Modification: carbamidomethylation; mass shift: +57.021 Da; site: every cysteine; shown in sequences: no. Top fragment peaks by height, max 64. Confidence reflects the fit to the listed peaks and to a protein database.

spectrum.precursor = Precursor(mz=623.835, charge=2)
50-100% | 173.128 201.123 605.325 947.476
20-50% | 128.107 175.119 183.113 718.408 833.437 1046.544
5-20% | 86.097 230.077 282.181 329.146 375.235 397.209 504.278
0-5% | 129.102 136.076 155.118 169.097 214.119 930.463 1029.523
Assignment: VTVNDITETVR (confidence 99%)
Modifications: none | Backbone bonds with an ion: 8 of 10 | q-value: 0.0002 | Protein match: 2',3'-cyclic-nucleotide 2'-phosphodiesterase/3'-nucleotidase (cpdB, P08331) | Protein positions: 196-206 | Species: Escherichia coli | Measured neutral mass: 1245.655 Da
Interpreted peaks:
a2 173.128
b2 201.123
y8 947.476
y5 605.325
b2-H2O 183.113
y6 718.408
y7 833.437
y9 1046.544
y1 175.119
b3-H2O 282.181
imm(L/I) 86.097
internal ND 230.077
y4 504.278
internal VND 329.146
y3 375.235
b4-NH3 397.209
internal VN 214.119
y9-NH3 1029.523

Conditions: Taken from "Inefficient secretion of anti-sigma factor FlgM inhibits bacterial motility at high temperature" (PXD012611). Sample species: Escherichia coli. The proteins had been digested by trypsin. Acquired on Q Exactive.